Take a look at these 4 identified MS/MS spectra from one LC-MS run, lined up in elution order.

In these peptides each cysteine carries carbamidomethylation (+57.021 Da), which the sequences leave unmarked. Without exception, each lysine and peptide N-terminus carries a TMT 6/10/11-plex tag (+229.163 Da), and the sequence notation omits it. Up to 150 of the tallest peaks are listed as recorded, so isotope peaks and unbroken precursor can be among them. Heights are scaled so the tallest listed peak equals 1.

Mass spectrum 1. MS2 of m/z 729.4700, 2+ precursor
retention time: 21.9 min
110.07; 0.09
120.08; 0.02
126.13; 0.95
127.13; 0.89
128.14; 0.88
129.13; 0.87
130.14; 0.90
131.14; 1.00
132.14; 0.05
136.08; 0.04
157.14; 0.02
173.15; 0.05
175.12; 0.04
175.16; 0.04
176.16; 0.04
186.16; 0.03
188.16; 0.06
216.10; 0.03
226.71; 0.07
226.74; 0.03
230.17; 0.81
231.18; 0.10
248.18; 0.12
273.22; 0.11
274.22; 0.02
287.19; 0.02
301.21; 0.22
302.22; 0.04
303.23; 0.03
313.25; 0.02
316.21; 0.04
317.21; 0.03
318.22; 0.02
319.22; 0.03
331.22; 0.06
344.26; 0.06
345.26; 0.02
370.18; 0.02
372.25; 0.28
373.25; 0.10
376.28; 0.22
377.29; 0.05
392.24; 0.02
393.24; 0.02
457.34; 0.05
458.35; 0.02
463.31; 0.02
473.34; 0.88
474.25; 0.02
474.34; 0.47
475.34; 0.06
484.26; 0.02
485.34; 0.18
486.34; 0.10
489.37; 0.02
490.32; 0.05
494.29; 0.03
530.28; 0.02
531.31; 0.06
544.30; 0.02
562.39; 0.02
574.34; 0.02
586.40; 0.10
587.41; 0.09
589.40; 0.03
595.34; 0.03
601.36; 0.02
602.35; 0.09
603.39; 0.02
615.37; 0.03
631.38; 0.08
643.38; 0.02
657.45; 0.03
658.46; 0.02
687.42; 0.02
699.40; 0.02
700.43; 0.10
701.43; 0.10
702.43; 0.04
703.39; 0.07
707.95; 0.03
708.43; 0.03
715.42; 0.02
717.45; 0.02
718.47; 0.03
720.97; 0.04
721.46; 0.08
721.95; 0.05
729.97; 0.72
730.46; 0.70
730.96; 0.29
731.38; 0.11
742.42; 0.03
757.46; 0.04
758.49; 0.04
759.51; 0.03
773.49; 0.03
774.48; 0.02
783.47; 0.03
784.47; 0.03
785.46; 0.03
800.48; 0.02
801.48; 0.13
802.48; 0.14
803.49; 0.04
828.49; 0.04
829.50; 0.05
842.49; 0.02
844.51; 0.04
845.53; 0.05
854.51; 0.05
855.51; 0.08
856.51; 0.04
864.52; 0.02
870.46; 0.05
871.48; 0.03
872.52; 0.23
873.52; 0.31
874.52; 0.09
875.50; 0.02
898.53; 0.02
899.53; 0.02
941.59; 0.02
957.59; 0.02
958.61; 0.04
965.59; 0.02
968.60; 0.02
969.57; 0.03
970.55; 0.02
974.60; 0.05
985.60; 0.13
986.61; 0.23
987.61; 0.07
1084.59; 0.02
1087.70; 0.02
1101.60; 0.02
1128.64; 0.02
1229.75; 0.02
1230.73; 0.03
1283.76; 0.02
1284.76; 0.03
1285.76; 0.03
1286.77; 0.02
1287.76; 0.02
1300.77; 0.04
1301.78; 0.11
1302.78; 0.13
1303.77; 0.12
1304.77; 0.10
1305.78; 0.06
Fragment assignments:
m/z 376.28: y1
m/z 473.34: y2
m/z 657.45: y4
m/z 301.21: b1
m/z 372.25: b2
m/z 485.34: b3
m/z 700.43: b5
m/z 801.48: b6
m/z 872.52: b7
m/z 985.60: b8
m/z 783.47: b6-H2O
m/z 854.51: b7-H2O
m/z 273.22: a1
m/z 344.26: a2
m/z 457.34: a3
m/z 773.49: a6
m/z 844.51: a7
m/z 216.10: int(TN)
m/z 230.17: cleaved tag
m/z 126.13: tag reporter
m/z 127.13: tag reporter
m/z 128.14: tag reporter
m/z 129.13: tag reporter
m/z 130.14: tag reporter
m/z 131.14: tag reporter
m/z 132.14: tag reporter 13C
m/z 231.18: cleaved tag 13C
m/z 274.22: a1 13C
m/z 302.22: b1 13C
m/z 345.26: a2 13C
m/z 373.25: b2 13C
m/z 377.29: y1 13C
m/z 474.34: y2 13C
m/z 475.34: y2 13C2
m/z 486.34: b3 13C
m/z 658.46: y4 13C
m/z 774.48: a6 13C
m/z 845.53: a7 13C
Plausible peptides:
  AALTNTAIPK [confident]
Elemental formula: C60[13C]8H118N14[15N]2O18

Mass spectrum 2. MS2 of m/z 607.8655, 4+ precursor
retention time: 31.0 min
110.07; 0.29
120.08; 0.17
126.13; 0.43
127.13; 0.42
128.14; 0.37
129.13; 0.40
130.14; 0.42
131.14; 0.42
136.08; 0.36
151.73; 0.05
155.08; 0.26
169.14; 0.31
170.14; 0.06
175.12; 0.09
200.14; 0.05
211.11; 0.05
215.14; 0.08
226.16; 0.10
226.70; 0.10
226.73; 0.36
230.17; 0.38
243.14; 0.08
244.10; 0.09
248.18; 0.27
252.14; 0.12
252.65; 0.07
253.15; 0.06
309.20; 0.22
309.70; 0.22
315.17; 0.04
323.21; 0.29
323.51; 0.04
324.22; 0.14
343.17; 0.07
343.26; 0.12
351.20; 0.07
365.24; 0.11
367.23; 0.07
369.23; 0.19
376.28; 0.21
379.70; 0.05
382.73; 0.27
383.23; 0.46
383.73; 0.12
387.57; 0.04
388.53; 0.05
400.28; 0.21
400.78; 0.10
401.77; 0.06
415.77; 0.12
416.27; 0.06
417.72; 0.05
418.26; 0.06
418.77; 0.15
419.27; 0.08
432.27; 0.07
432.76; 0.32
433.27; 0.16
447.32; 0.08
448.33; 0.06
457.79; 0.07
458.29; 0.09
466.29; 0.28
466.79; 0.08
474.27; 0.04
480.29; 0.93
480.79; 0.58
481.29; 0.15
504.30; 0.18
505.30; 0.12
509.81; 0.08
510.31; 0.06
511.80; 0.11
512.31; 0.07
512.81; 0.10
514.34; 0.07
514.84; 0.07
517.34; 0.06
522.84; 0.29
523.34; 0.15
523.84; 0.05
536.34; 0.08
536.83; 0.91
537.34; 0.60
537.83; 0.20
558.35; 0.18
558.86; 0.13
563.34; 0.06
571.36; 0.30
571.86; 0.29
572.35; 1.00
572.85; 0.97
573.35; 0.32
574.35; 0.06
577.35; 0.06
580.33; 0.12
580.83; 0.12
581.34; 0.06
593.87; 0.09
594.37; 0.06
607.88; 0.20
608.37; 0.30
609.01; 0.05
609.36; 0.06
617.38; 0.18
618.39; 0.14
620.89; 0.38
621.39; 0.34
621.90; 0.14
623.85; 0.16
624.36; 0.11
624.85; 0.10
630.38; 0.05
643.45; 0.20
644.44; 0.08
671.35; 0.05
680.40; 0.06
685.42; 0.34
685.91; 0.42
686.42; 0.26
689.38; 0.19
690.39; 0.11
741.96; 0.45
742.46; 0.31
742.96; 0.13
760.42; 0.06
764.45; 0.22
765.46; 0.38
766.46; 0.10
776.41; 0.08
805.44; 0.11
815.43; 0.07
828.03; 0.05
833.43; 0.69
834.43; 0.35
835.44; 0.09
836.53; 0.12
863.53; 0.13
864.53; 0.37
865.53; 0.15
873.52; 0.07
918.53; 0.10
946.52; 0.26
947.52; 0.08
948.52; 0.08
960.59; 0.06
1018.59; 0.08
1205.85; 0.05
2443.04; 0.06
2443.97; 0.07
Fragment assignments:
m/z 376.28: y1
m/z 447.32: y2
m/z 643.45: y4
m/z 400.28: y5++
m/z 457.79: y6++
m/z 514.34: y7++
m/z 571.36: y8++
m/z 620.89: y9++
m/z 685.42: y10++
m/z 741.96: y11++
m/z 343.26: b1
m/z 574.35: b4
m/z 689.38: b5
m/z 776.41: b6
m/z 833.43: b7
m/z 946.52: b8
m/z 815.43: b7-H2O
m/z 805.44: a7
m/z 918.53: a8
m/z 343.17: int(EVN)
m/z 230.17: cleaved tag
m/z 126.13: tag reporter
m/z 127.13: tag reporter
m/z 128.14: tag reporter
m/z 129.13: tag reporter
m/z 130.14: tag reporter
m/z 131.14: tag reporter
m/z 400.78: y5++ 13C
m/z 514.84: y7++ 13C
m/z 571.86: y8++ 13C
m/z 621.39: y9++ 13C
m/z 621.90: y9++ 13C2
m/z 644.44: y4 13C
m/z 685.91: y10++ 13C
m/z 686.42: y10++ 13C2
m/z 690.39: b5 13C
m/z 742.46: y11++ 13C
m/z 742.96: y11++ 13C2
m/z 834.43: b7 13C
m/z 835.44: b7 13C2
m/z 947.52: b8 13C
m/z 948.52: b8 13C2
Plausible peptides:
  LSGSDSGIIEVNLDRPVAK [confident]
Elemental formula: C100[13C]8H184N26[15N]2O34

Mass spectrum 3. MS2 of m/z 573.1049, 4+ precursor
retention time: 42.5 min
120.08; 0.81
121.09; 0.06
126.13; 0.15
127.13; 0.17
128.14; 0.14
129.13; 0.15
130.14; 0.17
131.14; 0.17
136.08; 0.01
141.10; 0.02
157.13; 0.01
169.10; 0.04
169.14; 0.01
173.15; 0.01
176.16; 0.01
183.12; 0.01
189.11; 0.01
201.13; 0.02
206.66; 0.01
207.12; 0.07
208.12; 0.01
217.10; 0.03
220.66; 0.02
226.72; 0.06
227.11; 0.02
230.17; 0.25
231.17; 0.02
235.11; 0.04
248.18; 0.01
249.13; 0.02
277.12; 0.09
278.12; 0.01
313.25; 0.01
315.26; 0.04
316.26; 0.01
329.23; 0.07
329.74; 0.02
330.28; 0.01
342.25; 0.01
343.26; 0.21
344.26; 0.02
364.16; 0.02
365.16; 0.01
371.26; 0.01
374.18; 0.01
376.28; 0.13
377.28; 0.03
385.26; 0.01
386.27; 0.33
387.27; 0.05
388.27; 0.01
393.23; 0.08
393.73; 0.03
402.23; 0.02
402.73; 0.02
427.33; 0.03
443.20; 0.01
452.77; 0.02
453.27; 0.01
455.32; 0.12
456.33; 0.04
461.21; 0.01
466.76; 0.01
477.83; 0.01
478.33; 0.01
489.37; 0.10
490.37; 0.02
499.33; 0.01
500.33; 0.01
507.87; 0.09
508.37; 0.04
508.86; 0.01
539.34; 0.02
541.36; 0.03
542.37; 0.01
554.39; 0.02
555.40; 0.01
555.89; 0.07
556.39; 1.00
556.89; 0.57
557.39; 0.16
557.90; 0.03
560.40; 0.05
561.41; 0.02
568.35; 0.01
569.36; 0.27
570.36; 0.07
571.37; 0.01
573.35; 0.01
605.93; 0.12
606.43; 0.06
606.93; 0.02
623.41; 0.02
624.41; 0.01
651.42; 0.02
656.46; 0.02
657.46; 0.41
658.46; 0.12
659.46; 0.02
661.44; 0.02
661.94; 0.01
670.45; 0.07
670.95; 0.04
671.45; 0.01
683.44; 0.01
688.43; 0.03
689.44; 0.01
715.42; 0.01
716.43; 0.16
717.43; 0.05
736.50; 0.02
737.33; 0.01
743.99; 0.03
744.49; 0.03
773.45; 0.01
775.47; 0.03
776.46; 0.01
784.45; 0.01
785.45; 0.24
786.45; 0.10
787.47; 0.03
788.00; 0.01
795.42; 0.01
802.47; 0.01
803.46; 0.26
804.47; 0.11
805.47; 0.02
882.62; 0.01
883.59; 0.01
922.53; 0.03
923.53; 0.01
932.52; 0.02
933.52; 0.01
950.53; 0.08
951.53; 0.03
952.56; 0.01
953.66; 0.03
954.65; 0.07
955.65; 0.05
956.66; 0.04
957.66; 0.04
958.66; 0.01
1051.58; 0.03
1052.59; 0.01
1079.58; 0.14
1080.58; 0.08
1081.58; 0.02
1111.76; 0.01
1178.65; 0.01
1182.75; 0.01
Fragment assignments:
m/z 376.28: y1
m/z 489.37: y2
m/z 560.40: y3
m/z 657.46: y4
m/z 329.23: y4++
m/z 507.87: y5++
m/z 556.39: y6++
m/z 371.26: y6+++
m/z 605.93: y7++
m/z 670.45: y8++
m/z 743.99: y9++
m/z 343.26: b1
m/z 569.36: b3
m/z 716.43: b4
m/z 803.46: b5
m/z 950.53: b6
m/z 1079.58: b7
m/z 1178.65: b8
m/z 661.44: y8-H2O++
m/z 785.45: b5-H2O
m/z 932.52: b6-H2O
m/z 315.26: a1
m/z 541.36: a3
m/z 688.43: a4
m/z 775.47: a5
m/z 922.53: a6
m/z 1051.58: a7
m/z 141.10: int(PA-CO)
m/z 169.10: int(PA)
m/z 207.12: int(FS-CO)
m/z 217.10: int(FS-H2O)
m/z 227.11: int(PE)
m/z 235.11: int(FS)
m/z 249.13: int(EF-CO)
m/z 277.12: int(EF)
m/z 364.16: int(EFS)
m/z 374.18: int(PEF)
m/z 427.33: int(PK-CO)
m/z 455.32: int(PK)
m/z 461.21: int(PEFS)
m/z 554.39: int(VPK)
m/z 623.41: int(PKPA)
m/z 683.44: int(EVPK)
m/z 736.50: int(PKPAI)
m/z 737.33: int(PEFSFE)
m/z 120.08: F immonium
m/z 230.17: cleaved tag
m/z 126.13: tag reporter
m/z 127.13: tag reporter
m/z 128.14: tag reporter
m/z 129.13: tag reporter
m/z 130.14: tag reporter
m/z 131.14: tag reporter
m/z 121.09: F immonium 13C
m/z 208.12: int(FS-CO) 13C
m/z 231.17: cleaved tag 13C
m/z 278.12: int(EF) 13C
m/z 316.26: a1 13C
m/z 329.74: y4++ 13C
m/z 344.26: b1 13C
m/z 365.16: int(EFS) 13C
m/z 377.28: y1 13C
m/z 456.33: int(PK) 13C
m/z 490.37: y2 13C
m/z 508.37: y5++ 13C
m/z 508.86: y5++ 13C2
m/z 542.37: a3 13C
m/z 555.40: int(VPK) 13C
m/z 556.89: y6++ 13C
m/z 557.39: y6++ 13C2
m/z 557.90: y6++ 13C3
m/z 561.41: y3 13C
m/z 570.36: b3 13C
m/z 571.37: b3 13C2
m/z 606.43: y7++ 13C
m/z 606.93: y7++ 13C2
m/z 624.41: int(PKPA) 13C
m/z 658.46: y4 13C
m/z 659.46: y4 13C2
m/z 661.94: y8-H2O++ 13C
m/z 670.95: y8++ 13C
m/z 671.45: y8++ 13C2
m/z 689.44: a4 13C
m/z 717.43: b4 13C
m/z 744.49: y9++ 13C
m/z 776.46: a5 13C
m/z 786.45: b5-H2O 13C
m/z 787.47: b5-H2O 13C2
m/z 804.47: b5 13C
m/z 805.47: b5 13C2
m/z 923.53: a6 13C
m/z 933.52: b6-H2O 13C
m/z 951.53: b6 13C
m/z 1052.59: a7 13C
m/z 1080.58: b7 13C
m/z 1081.58: b7 13C2
Plausible peptides:
  LPEFSFEVPKPAIK [confident]
Elemental formula: C102[13C]12H180N19[15N]3O26

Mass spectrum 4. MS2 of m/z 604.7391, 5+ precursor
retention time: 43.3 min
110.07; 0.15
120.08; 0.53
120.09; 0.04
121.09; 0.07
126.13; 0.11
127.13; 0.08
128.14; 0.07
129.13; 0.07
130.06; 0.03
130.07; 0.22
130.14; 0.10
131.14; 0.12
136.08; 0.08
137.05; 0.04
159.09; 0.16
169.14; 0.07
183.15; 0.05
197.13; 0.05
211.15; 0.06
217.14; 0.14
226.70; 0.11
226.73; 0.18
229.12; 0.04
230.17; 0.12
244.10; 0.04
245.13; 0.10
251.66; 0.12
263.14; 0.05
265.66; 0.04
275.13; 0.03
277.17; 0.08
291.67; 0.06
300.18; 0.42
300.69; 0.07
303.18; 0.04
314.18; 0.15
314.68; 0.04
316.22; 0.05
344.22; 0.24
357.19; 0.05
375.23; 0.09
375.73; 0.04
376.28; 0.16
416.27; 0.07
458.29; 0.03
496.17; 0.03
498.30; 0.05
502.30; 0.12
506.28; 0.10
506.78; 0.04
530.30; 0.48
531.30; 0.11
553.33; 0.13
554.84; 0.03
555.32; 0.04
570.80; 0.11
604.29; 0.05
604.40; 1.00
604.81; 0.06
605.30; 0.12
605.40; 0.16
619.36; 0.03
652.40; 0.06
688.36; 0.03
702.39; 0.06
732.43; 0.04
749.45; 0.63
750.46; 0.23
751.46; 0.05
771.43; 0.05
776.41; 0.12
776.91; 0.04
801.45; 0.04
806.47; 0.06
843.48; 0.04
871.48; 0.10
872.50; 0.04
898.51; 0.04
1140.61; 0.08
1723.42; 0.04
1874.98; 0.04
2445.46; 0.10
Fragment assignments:
m/z 303.18: y2
m/z 416.27: y3
m/z 553.33: y4
m/z 277.17: y4++
m/z 652.40: y5
m/z 749.45: y6
m/z 375.23: y6++
m/z 771.43: y13++
m/z 344.22: b1
m/z 530.30: b2
m/z 871.48: b5
m/z 732.43: y6-NH3
m/z 316.22: a1
m/z 502.30: a2
m/z 843.48: a5
m/z 169.14: int(PV-CO)
m/z 183.15: int(PL-CO)
m/z 197.13: int(PV)
m/z 211.15: int(PL)
m/z 217.14: int(PF-CO)
m/z 229.12: int(DI)
m/z 244.10: int(NE)
m/z 245.13: int(PF)
m/z 275.13: int(HH)
m/z 110.07: H immonium
m/z 120.08: F immonium
m/z 159.09: W immonium
m/z 230.17: cleaved tag
m/z 126.13: tag reporter
m/z 127.13: tag reporter
m/z 128.14: tag reporter
m/z 129.13: tag reporter
m/z 130.14: tag reporter
m/z 131.14: tag reporter
m/z 121.09: F immonium 13C
m/z 375.73: y6++ 13C
m/z 531.30: b2 13C
m/z 750.46: y6 13C
m/z 751.46: y6 13C2
m/z 872.50: b5 13C
Plausible peptides:
  NWPPFFPLIHHDIANEIPVHLQR [fairly confident]
Elemental formula: C141[13C]4H212N37[15N]O33

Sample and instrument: The sample derives from Arabidopsis thaliana. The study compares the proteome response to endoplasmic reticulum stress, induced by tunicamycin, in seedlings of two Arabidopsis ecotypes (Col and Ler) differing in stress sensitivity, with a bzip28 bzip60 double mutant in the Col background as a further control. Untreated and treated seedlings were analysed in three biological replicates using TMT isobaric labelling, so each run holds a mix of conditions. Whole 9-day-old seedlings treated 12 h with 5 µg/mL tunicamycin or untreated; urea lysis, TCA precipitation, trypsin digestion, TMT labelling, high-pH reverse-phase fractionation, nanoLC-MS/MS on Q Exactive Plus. Sample conditions: material: whole seedlings. Digestion enzyme: trypsin. Ion dissociation was performed by HCD.